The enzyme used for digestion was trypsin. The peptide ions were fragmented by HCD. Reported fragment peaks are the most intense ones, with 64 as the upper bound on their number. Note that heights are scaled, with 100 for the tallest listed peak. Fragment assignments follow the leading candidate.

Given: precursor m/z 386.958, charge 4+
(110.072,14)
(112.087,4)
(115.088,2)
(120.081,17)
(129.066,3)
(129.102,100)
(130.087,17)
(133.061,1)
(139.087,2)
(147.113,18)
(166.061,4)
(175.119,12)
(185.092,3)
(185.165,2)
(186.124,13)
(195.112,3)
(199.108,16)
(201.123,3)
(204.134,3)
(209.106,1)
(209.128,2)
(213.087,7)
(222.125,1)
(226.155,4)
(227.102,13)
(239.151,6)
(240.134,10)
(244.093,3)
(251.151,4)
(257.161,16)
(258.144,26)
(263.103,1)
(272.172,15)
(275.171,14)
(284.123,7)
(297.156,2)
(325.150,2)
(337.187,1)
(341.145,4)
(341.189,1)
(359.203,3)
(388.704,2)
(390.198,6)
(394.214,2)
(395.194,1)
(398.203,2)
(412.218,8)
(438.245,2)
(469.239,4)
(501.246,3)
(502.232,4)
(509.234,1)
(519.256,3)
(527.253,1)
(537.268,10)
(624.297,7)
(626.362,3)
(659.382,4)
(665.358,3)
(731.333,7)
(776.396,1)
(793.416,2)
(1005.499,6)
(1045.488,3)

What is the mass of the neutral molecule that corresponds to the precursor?
By the relation M = (m/z − 1.00728) × 4, M is 1543.803 Da.

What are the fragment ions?
147.11 = y1, 275.17 = y2, 390.20 = y3, 537.27 = y4, 665.36 = y5, 793.42 = y6, 1005.50 = y8, 226.16 = b2, 412.22 = b4, 129.10 = y1-H2O, 130.09 = y1-NH3, 257.16 = y2-H2O, 258.14 = y2-NH3, 519.26 = y4-H2O, 776.40 = y6-NH3, 388.70 = y6-NH3²⁺, 209.13 = b2-NH3, 337.19 = b3-H2O, 395.19 = b4-NH3, 284.12 = internal PEG, 341.15 = internal PDQ, 398.20 = internal GKPD, 469.24 = internal KPDQ, 624.30 = internal PEGKPD, 731.33 = internal PDQKFD, 120.08 = F immonium

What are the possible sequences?
KPEGKPDQKFDQK - 99%

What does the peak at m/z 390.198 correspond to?
The peak at m/z 390.198 is the ion y3, which here means the last 3 residues (DQK), charge 1+.

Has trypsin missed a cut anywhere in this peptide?
The sequence shows 1: after K9.

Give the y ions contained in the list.
y1, y2, y3, y4, y5, y6 and y8.